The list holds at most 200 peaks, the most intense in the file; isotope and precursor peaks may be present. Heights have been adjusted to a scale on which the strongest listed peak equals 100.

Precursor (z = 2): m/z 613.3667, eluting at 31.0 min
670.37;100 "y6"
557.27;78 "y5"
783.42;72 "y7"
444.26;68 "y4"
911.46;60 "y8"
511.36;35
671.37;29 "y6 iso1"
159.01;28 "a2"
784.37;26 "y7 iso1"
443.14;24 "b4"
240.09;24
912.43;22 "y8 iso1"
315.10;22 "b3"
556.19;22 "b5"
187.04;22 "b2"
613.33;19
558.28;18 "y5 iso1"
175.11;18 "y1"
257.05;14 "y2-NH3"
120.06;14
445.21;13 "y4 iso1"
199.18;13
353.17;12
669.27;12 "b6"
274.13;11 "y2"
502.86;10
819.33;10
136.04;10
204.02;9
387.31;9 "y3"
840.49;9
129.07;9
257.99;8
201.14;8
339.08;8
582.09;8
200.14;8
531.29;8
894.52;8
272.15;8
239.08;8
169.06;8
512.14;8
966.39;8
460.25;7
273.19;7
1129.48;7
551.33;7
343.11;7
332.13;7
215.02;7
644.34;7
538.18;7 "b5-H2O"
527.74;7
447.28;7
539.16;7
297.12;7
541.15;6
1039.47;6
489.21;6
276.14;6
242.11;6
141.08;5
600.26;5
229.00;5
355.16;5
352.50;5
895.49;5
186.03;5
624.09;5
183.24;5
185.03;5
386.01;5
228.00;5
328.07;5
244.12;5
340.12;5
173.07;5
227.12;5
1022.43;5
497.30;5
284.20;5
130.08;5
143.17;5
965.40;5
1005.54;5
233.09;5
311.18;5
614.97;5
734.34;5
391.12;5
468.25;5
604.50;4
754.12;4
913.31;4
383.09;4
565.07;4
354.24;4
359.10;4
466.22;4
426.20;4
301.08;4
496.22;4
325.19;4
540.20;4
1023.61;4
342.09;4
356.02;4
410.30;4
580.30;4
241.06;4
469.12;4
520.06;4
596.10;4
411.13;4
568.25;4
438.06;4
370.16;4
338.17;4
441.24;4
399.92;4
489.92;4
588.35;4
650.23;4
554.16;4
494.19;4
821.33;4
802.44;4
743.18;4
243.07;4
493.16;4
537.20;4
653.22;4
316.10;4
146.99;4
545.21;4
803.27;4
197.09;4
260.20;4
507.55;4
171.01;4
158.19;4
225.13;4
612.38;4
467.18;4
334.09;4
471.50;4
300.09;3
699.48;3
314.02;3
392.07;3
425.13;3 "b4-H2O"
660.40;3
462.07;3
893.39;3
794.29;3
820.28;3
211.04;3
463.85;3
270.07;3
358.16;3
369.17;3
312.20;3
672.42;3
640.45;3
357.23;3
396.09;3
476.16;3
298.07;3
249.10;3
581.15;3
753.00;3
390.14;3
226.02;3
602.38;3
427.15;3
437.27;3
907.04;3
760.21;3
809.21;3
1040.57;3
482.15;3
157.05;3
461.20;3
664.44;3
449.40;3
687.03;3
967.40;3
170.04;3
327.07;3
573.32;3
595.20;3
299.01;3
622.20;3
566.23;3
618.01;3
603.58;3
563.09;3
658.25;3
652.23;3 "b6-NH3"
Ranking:
- DAQQLIIGLVR	secure
Theoretical neutral mass: 1224.7190 Da | Backbone bonds with an ion: 9 of 10 | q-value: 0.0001 | Measured neutral mass: 1224.719 Da | Stretches of unproven order: D1-A2

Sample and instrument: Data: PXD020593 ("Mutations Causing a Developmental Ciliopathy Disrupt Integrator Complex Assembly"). The study's record names Drosophila melanogaster and Homo sapiens. The sample: strain: S2. Proteins were cut into peptides with trypsin. Measured on Orbitrap Fusion. Fragment masses are of low resolution, good to about 0.5 m/z.